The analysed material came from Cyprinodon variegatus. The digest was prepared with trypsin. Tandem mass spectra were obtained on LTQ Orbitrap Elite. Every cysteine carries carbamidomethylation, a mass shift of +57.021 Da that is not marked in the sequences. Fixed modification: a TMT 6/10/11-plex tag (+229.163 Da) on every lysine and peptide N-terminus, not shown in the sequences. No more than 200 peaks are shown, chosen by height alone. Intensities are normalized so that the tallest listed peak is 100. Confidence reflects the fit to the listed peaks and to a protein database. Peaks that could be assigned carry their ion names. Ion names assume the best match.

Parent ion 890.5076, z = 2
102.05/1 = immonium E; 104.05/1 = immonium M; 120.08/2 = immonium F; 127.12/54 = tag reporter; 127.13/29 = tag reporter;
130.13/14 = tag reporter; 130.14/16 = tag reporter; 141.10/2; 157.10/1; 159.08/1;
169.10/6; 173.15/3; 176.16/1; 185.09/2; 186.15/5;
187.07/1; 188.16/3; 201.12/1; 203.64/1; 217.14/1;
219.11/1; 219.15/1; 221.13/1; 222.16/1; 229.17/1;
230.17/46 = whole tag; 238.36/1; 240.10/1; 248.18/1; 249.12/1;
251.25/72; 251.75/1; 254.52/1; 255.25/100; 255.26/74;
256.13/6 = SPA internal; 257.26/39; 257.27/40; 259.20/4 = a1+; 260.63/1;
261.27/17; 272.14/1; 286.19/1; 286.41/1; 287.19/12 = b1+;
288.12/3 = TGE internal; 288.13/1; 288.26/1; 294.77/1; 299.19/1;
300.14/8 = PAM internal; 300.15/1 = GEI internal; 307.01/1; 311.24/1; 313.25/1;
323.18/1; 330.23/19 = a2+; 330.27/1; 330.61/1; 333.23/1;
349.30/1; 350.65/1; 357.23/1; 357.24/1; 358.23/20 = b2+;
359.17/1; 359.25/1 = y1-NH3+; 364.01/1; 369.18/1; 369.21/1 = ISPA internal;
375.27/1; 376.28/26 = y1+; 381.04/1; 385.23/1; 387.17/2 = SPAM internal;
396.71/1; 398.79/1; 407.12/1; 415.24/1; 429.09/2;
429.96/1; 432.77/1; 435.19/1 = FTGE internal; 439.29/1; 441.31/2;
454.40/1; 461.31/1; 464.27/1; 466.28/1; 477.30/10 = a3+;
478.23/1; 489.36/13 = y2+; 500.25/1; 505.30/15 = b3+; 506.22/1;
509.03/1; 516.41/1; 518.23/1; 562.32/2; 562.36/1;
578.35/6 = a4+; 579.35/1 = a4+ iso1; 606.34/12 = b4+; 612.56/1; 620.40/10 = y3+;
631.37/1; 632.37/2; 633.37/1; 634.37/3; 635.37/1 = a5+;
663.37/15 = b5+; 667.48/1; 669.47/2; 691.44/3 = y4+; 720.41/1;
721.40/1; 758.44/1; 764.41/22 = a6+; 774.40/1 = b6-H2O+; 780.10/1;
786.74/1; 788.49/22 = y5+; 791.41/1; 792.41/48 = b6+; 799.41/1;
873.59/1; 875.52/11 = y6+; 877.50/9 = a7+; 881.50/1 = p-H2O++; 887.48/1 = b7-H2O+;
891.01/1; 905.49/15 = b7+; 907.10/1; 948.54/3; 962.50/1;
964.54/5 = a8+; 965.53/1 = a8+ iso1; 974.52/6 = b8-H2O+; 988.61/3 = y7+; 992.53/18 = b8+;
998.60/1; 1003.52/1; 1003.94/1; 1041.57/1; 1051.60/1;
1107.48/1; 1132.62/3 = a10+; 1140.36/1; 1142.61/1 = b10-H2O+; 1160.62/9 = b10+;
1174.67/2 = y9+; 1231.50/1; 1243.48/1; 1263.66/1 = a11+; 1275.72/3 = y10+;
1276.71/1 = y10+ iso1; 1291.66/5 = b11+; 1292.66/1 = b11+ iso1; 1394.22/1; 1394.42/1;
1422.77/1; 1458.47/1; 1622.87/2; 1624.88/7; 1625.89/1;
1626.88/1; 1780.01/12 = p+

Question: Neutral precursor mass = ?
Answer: From (m/z − 1.00728) × 2 we get 1779.001 Da.

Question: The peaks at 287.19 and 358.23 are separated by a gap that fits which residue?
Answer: Subtraction gives 71.04, which matches the residue mass of alanine (A) (71.04).

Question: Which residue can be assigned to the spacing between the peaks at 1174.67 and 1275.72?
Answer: A gap of 101.05 fits threonine (T), residue mass 101.05.

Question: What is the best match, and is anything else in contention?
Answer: GAFTGEISPAMIK 99%

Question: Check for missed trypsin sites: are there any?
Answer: No.

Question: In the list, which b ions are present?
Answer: b1, b2, b3, b4, b5, b6, b7, b8, b10 and b11.